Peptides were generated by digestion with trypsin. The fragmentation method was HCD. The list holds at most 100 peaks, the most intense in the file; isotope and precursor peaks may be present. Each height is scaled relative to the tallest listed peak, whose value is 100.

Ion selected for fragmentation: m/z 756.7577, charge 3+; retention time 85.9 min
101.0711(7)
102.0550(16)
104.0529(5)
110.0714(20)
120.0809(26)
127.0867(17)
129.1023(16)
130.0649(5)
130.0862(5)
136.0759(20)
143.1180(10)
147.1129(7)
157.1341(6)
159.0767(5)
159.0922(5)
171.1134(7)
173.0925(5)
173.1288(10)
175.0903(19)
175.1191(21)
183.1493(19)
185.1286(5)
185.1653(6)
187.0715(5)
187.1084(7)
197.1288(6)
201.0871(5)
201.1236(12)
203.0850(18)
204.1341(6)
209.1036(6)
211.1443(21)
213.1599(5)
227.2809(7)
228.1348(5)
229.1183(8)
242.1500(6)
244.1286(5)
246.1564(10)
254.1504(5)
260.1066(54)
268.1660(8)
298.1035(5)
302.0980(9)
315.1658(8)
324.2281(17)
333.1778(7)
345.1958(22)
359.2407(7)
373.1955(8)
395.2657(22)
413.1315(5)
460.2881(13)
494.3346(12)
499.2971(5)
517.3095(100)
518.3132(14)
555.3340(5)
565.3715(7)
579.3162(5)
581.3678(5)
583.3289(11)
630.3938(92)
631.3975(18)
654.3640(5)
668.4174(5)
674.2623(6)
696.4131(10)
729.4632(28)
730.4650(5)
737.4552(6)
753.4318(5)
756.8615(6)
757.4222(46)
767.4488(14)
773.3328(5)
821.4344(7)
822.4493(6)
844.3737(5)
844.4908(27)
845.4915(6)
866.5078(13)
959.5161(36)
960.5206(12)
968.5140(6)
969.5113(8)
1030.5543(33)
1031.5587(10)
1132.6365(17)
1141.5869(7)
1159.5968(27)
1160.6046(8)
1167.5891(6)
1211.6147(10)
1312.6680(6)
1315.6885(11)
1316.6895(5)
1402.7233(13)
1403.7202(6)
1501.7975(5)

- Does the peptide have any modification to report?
  Modifications to report: none.

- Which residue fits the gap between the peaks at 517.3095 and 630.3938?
  Taking the difference yields 113.0843, in agreement with leucine or isoleucine (L/I), residue mass 113.0841.

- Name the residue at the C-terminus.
  The residue is arginine (R).

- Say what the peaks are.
  175.1191 y_1 | 246.1564 y_2 | 359.2407 y_3 | 460.2881 y_4 | 517.3095 y_5 | 630.3938 y_6 | 729.4632 y_7 | 844.4908 y_8 | 959.5161 y_9 | 1030.5543 y_10 | 1159.5968 y_11 | 1315.6885 y_13 | 1402.7233 y_14 | 1501.7975 y_15 | 203.0850 b_2 | 260.1066 b_3 | 583.3289 b_6 | 696.4131 b_7 | 767.4488 b_8 | 499.2971 y_5-H2O | 1141.5869 y_11-H2O | 175.0903 a_2 | 555.3340 a_6 | 668.4174 a_7 | 143.1180 internal-GL-CO | 157.1341 internal-LA-CO | 159.0767 internal-GT | 171.1134 internal-GL | 173.0925 internal-EA-CO | 183.1493 internal-LP-CO | 185.1286 internal-LA | 185.1653 internal-VI-CO | 187.0715 internal-AD | 187.1084 internal-VS | 201.0871 internal-EA | 201.1236 internal-VE-CO | 211.1443 internal-LP | 213.1599 internal-VI | 229.1183 internal-VE | 244.1286 internal-VSG | 268.1660 internal-GLP | 302.0980 internal-ADD | 315.1658 internal-AVSG | 324.2281 internal-LPL | 395.2657 internal-PLLA | 494.3346 internal-PLLAV | 581.3678 internal-PLLAVS | 102.0550 imm E | 104.0529 imm M | 518.3132 y_5 isotope | 631.3975 y_6 isotope | 730.4650 y_7 isotope | 845.4915 y_8 isotope | 960.5206 y_9 isotope | 1031.5587 y_10 isotope | 1160.6046 y_11 isotope | 1316.6895 y_13 isotope | 1403.7202 y_14 isotope

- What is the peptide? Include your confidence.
  AMGLPLLAVSGVEADDVIGTLAR (confidence 90%)

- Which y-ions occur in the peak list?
  y1, y2, y3, y4, y5, y6, y7, y8, y9, y10, y11, y13, y14 and y15.